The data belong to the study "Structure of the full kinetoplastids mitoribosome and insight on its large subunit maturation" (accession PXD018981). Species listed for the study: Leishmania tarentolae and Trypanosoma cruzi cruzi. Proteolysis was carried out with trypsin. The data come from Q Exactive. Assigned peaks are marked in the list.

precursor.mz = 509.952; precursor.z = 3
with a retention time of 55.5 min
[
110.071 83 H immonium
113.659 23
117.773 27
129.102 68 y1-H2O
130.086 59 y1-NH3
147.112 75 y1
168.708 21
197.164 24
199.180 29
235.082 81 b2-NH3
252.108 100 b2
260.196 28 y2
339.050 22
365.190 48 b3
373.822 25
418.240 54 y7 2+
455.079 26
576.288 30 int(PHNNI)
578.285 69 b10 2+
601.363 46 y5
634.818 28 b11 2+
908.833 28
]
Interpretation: NHLLTNPHNNIIK 99%
PTMs: none | Bonds covered: 7 of 12 | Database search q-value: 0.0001 | Stretches of unproven order: N1-H2, L4-N6, P7-H8